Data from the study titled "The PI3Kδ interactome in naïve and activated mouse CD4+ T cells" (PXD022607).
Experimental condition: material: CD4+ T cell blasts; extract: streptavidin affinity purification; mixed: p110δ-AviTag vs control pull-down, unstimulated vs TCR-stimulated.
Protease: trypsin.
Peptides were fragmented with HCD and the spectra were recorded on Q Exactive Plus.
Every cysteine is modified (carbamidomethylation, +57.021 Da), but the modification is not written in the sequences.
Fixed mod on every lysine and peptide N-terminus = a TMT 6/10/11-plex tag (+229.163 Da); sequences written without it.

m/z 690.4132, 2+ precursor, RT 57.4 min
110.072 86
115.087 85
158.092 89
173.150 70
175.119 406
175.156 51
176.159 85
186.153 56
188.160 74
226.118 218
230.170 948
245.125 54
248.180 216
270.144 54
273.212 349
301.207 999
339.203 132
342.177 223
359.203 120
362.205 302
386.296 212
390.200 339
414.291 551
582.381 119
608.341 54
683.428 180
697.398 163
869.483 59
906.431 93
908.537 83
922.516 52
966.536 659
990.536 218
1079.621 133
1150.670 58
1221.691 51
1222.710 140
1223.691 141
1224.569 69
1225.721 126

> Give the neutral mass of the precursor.
Using (m/z − 1.00728) × 2, the mass is 1378.812 Da.

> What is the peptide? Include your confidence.
ALPATPQLPSR
Assignment confidence: 99%

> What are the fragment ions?
301.207: b1
230.170: whole tag
966.536: y9
414.291: b2
175.119: y1
273.212: a1
342.177: y3-17
226.118: int. PQ
386.296: a2
683.428: b5
697.398: y6
1079.621: y10
339.203: int. PQL
359.203: y3
582.381: b4
158.092: y1-17
908.537: b7
869.483: y8
245.125: y2-17
608.341: int. PATPQL
270.144: int. PAT